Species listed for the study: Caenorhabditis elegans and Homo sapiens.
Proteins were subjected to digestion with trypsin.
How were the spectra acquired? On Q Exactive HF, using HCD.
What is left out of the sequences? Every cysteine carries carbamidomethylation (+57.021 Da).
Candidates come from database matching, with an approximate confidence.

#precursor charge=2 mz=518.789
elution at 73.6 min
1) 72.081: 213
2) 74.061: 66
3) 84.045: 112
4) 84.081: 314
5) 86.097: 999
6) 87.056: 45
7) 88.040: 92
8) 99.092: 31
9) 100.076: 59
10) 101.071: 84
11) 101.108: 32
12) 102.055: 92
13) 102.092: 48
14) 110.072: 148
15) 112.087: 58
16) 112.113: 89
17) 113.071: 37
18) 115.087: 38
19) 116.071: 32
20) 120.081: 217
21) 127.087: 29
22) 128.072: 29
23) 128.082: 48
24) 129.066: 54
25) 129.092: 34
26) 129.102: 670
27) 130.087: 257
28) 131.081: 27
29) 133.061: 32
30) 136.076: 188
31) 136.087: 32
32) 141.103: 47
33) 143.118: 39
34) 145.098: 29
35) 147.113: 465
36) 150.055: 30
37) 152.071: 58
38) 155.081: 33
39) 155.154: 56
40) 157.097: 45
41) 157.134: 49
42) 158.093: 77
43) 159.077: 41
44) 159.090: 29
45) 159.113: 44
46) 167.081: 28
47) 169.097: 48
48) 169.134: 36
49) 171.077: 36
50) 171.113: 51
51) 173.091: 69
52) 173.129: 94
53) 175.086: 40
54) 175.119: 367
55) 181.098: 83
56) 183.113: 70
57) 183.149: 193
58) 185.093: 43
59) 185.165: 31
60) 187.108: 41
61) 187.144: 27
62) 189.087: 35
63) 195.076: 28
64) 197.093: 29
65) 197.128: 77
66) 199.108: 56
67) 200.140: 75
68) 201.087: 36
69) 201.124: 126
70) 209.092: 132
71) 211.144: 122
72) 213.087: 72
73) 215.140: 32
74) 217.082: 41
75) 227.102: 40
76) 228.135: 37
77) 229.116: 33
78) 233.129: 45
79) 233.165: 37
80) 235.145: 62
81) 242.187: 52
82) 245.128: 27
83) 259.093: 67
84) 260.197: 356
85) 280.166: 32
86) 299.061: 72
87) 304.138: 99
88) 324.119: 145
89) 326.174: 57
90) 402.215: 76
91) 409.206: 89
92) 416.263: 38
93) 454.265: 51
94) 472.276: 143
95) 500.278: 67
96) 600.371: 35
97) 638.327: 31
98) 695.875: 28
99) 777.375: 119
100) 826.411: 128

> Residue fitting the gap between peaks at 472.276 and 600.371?
The gap is 128.095, which matches lysine (K), residue mass 128.095.

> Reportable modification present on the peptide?
Yep: cyclisation to pyroglutamate on the N-terminus.

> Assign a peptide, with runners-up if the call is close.
  [-17.0265]-QPDLKPDLK, 99%

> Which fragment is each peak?
84.045 a1 | 84.081 imm K-NH3 | 86.097 imm L/I | 88.040 imm D | 101.071 imm Q | 101.108 imm K | 129.102 y1-H2O | 130.087 y1-NH3 | 147.113 y1 | 181.098 a2 | 209.092 b2 | 242.187 y2-H2O | 260.197 y2 | 324.119 b3 | 326.174 internal PDL | 454.265 y4-H2O | 472.276 y4 | 600.371 y5 | 777.375 b7

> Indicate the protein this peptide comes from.
Domain of unknown function DX domain-containing protein (CELE_T10E9.4, O01600, Caenorhabditis elegans), residues 220 to 228.

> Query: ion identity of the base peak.
m/z 86.097 represents imm L/I, namely the immonium ion of leucine or isoleucine.

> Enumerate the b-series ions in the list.
b2, b3 and b7.